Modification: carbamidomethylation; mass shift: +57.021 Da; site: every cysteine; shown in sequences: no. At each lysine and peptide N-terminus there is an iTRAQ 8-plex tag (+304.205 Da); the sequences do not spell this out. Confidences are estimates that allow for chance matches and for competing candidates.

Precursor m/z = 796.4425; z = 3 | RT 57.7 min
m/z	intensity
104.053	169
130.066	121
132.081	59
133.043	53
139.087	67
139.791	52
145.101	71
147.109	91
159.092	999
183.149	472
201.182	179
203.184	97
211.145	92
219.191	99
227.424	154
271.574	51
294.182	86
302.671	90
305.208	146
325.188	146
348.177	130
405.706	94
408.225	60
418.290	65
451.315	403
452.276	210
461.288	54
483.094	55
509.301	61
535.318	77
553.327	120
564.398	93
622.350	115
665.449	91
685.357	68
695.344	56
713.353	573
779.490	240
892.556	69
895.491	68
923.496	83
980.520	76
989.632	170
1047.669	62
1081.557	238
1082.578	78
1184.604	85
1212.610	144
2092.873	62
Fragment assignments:
104.053 imm(M)
133.043 imm(C(cam))
159.092 imm(W)
183.149 int PL-CO
211.145 int PL
325.188 int PIN
451.315 y1+
452.276 b1+
535.318 b2-H2O+
553.327 b2+
564.398 y2+
665.449 y3+
685.357 a3+
695.344 b3-H2O+
713.353 b3+
779.490 y4+
923.496 b5+
989.632 y6+
1081.557 b7+
1184.604 a8+
1212.610 b8+
Interpretation: FTCPLTGMWPINTLK (confidence 0.99)
Formula: C96[13C]14H175N25[15N]2O27S2 | Explained intensity: 66% | Cleavages seen: 11 of 14 | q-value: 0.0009 | Source protein: Beta-2-glycoprotein 1 (APOH, A0A452FXZ3) | Organism: Capra hircus | Measured neutral mass: 2386.306 Da

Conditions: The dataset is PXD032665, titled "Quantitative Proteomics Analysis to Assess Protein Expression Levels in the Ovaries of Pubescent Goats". The origin of the sample is Capra hircus. Recorded for this sample: strain: Anhui white goat; material: ovary; itraq mix: prepubertal and pubertal ovaries. Digest: trypsin. Run on Q Exactive HF.